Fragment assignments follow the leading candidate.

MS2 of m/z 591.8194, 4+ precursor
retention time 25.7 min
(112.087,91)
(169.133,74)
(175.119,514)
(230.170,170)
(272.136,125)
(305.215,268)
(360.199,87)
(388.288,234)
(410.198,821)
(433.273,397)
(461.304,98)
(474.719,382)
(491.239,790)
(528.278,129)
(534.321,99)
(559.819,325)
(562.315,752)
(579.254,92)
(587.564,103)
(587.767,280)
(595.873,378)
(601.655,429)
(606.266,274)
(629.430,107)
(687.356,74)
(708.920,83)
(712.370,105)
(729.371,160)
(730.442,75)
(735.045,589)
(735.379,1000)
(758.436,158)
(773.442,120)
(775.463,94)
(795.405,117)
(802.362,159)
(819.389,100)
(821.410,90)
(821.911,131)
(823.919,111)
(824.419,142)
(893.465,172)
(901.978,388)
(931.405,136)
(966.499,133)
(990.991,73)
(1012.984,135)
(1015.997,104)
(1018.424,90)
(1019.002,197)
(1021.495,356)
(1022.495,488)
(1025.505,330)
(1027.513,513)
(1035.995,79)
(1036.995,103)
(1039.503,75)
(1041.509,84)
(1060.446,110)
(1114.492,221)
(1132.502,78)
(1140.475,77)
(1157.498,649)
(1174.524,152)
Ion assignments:
112.09 imm. R-NH3
175.12 y1
272.14 y2-NH3
305.22 cleaved tag
360.20 y3
410.20 y7++
433.27 b1
474.72 y8++
491.24 y4
534.32 a2
562.32 b2
579.25 y10-NH3++
587.56 precursor-NH3++++
587.77 y10++
595.87 b5++
601.66 y13+++
606.27 y5
629.43 internal-PVK[+304.2071]
708.92 b7++
730.44 a4
758.44 b4
773.44 b8++
795.41 y11-NH3++
802.36 y7-NH3
819.39 y7
893.47 y13-NH3++
901.98 y13++
931.41 y8-NH3
966.50 y14++
1060.45 y9-NH3
1157.50 y10-NH3
1174.52 y10
First choice: [+304.2071]-QEPVK[+304.2071]PEEGRDMANR
Confidence: very strong
Next best: none close
Modifications: a TMTpro tag on the N-terminus and a TMTpro tag on K5
Elemental formula: C87[13C]14H168N26[15N]4O32S
Monoisotopic mass: 2363.2513 Da
Matched intensity: 57%
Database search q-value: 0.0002
Protein match: Transforming protein RhoA (Rhoa, Q9QUI0)
Residues: 136-150
Protein's organism: Mus musculus

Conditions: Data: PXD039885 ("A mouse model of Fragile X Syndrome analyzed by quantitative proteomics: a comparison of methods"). Species of origin: Mus musculus. Conditions of this sample: material: cerebellum; tmt mix: wild type and Fmr1 knockout. The protease here was trypsin. The fragmentation method was HCD, and the measurements were made on Orbitrap Eclipse.